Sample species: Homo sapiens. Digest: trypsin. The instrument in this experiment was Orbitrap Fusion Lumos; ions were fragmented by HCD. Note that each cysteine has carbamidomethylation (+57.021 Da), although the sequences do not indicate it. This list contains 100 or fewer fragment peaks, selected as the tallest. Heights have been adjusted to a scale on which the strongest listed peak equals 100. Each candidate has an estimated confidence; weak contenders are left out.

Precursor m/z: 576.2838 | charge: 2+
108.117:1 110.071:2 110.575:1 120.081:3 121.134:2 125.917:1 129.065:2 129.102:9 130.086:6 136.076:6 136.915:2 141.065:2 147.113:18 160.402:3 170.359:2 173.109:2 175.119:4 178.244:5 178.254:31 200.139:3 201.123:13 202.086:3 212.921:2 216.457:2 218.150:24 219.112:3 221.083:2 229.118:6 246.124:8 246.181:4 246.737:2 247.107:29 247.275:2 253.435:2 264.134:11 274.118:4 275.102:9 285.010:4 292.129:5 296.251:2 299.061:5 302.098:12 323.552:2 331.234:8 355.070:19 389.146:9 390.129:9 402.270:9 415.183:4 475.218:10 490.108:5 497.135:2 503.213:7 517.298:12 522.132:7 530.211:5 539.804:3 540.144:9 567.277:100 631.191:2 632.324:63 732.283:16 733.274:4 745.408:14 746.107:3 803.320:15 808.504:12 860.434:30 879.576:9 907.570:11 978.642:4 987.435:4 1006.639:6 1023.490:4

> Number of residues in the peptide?
A total of 10 residues.

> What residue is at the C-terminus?
K, lysine.

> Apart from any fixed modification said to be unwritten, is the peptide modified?
No, none to report.

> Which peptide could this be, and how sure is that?
QYDIDDAIAK (secure, 99%)

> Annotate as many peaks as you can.
147.11 [y1], 218.15 [y2], 331.23 [y3], 402.27 [y4], 517.30 [y5], 632.32 [y6], 745.41 [y7], 860.43 [y8], 1023.49 [y9], 292.13 [b2], 129.10 [y1-18], 130.09 [y1-17], 200.14 [y2-18], 201.12 [y2-17], 274.12 [b2-18], 275.10 [b2-17], 389.15 [b3-18], 390.13 [b3-17], 503.21 [b4-17], 732.28 [b6-18], 803.32 [b7-18], 987.44 [b9-18], 264.13 [a2], 567.28 [precursor-18(2+)], 229.12 [internal DI], 302.10 [internal DDA], 415.18 [internal IDDA], 136.08 [imm Y]

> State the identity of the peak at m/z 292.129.
For m/z 292.129, the assignment is b2: the first 2 residues (QY), charge 1+.

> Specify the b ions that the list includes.
b2.